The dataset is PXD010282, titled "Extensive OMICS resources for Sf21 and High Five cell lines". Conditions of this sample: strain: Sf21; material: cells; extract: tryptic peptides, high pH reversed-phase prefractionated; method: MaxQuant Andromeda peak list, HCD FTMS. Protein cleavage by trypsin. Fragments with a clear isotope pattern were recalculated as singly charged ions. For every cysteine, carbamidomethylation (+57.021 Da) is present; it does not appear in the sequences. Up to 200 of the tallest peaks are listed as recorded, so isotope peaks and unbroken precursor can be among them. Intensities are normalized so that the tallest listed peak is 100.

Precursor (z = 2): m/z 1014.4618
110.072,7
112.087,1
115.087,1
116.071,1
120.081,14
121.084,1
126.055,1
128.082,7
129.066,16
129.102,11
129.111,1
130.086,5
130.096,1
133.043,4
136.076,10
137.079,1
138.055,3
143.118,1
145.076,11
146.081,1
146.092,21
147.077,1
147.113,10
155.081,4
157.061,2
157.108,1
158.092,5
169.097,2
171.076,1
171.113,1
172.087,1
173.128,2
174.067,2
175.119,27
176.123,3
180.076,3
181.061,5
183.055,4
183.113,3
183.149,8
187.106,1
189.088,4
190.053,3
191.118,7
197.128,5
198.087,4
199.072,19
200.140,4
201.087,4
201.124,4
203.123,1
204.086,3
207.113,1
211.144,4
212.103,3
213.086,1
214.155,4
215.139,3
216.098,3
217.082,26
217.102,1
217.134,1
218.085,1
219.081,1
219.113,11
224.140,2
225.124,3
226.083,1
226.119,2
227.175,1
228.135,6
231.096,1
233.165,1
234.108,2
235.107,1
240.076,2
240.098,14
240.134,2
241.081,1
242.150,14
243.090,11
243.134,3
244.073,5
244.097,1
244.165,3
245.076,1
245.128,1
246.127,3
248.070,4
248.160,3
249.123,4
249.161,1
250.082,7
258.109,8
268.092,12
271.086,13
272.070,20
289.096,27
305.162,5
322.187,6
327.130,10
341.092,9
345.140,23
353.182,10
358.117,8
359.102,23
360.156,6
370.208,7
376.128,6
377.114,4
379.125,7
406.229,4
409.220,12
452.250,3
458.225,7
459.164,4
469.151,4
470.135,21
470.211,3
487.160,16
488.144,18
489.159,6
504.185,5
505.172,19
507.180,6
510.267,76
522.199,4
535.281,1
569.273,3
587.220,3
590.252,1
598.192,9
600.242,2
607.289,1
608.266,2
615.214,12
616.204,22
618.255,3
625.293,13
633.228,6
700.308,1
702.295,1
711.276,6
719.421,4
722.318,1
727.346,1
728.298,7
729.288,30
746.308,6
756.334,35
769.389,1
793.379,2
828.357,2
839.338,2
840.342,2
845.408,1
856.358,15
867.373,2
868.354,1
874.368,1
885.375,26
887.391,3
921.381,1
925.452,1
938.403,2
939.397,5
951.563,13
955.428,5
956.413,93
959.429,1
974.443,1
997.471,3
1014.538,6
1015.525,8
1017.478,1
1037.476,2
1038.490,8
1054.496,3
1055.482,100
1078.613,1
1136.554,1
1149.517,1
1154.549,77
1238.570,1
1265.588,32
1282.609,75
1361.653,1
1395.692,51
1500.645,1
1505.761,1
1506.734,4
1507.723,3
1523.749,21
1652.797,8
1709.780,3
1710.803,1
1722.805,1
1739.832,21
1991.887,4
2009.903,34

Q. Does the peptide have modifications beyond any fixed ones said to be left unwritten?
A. Modifications to report: none.

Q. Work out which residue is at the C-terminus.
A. R, arginine.

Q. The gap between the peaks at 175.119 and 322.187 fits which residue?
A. The gap amounts to 147.068; the matching residue is phenylalanine (F) at residue mass 147.068.

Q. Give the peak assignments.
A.
ion	m/z
imm R-NH3	112.087
imm F	120.081
imm F iso1	121.084
imm C(cam)	133.043
internal VA-CO	143.118
y1-H2O	157.108
y1-NH3	158.092
internal TS-H2O	171.076
internal VA	171.113
y1	175.119
y1 iso1	176.123
internal TS	189.088
internal SE-H2O	199.072
internal QV-CO	200.140
internal AE	201.087
internal SF-CO	207.113
internal QL-CO	214.155
internal SE	217.082
internal SE iso1	218.085
internal QV	228.135
internal SF	235.107
internal EQ-H2O	240.098
internal QL	242.150
internal CS	248.070
internal EQ	258.109
b2-H2O	271.086
b2-NH3	272.070
b2	289.096
y2-NH3	305.162
y2	322.187
internal SEQ-H2O	327.130
internal SEQ	345.140
b3-H2O	358.117
b3-NH3	359.102
internal QLQ	370.208
b3	376.128
internal CSE	377.114
y3	409.220
internal SEQL	458.225
b4-H2O	487.160
b4-NH3	488.144
b4	505.172
y4	510.267
y5-NH3	608.266
b5-H2O	615.214
b5-NH3	616.204
y5	625.293
b5	633.228
b6-H2O	728.298
b6-NH3	729.288
b6	746.308
y6	756.334
b7-H2O	856.358
y7-H2O	867.373
y7-NH3	868.354
b7	874.368
y7	885.375
y8-H2O	938.403
b8-H2O	955.428
y8	956.413
y9-H2O	1037.476
b9-H2O	1054.496
y9	1055.482
y10	1154.549
y11-NH3	1265.588
y11	1282.609
y12	1395.692
b13-H2O	1500.645
y13-NH3	1506.734
y13	1523.749
y14	1652.797
y15-NH3	1722.805
y15	1739.832

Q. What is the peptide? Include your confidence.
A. QCSEQLQVVAEMDTSFR (0.99)

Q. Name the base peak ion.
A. The signal at m/z 1055.482 corresponds to y9, namely the last 9 residues (VAEMDTSFR), charge 1+.

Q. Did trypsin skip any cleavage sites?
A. There are none.

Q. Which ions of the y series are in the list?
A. y1, y2, y3, y4, y5, y6, y7, y8, y9, y10, y11, y12, y13, y14 and y15.

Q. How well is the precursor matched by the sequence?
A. We calculate m/z 1014.4617, so the error is +0.1 ppm.